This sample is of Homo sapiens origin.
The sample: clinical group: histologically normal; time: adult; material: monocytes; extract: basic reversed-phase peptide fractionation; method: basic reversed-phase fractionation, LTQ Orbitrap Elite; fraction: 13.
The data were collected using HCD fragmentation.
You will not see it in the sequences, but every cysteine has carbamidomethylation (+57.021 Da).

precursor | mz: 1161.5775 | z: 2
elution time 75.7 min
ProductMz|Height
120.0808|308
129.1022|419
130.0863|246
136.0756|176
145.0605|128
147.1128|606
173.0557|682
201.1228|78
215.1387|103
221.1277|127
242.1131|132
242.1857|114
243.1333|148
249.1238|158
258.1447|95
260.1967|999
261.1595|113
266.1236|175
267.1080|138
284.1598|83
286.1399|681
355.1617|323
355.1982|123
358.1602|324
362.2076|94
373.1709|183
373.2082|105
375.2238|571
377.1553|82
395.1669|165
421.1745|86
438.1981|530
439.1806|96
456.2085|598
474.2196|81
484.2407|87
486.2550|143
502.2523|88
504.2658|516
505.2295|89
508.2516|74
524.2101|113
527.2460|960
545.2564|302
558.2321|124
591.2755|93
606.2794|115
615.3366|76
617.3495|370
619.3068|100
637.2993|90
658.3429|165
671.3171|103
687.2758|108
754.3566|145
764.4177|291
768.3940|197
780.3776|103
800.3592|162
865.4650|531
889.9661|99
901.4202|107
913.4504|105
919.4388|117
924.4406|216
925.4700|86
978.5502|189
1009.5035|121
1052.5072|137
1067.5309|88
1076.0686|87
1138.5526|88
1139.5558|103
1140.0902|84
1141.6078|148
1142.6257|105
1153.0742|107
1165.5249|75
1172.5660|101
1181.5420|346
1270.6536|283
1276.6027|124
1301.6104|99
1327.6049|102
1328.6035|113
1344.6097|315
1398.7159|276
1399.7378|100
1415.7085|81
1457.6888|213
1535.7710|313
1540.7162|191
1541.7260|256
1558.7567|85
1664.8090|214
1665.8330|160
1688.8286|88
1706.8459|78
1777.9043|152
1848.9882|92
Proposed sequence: [Carbamyl]-ELSTALEHQEYITFLEDLK (prob. 99%)
PTMs: carbamylation on the N-terminus; Monoisotopic mass: 2321.1427 Da; Explained intensity: 77%; Organism: Homo sapiens; Observed mass: 2321.140 Da
Annotation:
260.20 → y2
527.25 → b5-H2O
173.06 → b1
286.14 → b2
147.11 → y1
456.21 → b4-H2O
375.22 → y3
865.47 → y7
504.27 → y4
129.10 → y1-H2O
617.35 → y5
1181.54 → b10
358.16 → internal LED
355.16 → b3-H2O
1344.61 → b11
1535.77 → y12
120.08 → F immonium
545.26 → b5
764.42 → y6
1270.65 → y10
1398.72 → y11
1541.73 → b13-H2O isotope
130.09 → y1-NH3
924.44 → b8
1664.81 → y13
1457.69 → b12
768.39 → y12++
1540.72 → b13-H2O
978.55 → y8
373.17 → b3
136.08 → Y immonium
266.12 → internal HQ
658.34 → b6
395.17 → internal EHQ
249.12 → internal TF
1777.90 → y14
1141.61 → y9
243.13 → internal LE
486.26 → y4-H2O
267.11 → internal EH
1052.51 → b9
145.06 → a1
221.13 → internal TF-CO
558.23 → internal HQEY
242.19 → y2-H2O
261.16 → internal FL
524.21 → internal EHQE
1153.07 → parent-NH3++
373.21 → internal LSTA
215.14 → internal IT
258.14 → a2
362.21 → internal ITF
591.28 → b10++
505.23 → internal FLED
421.17 → internal QEY
377.16 → internal EHQ-H2O
474.22 → b4
201.12 → internal LS
508.25 → internal LEHQ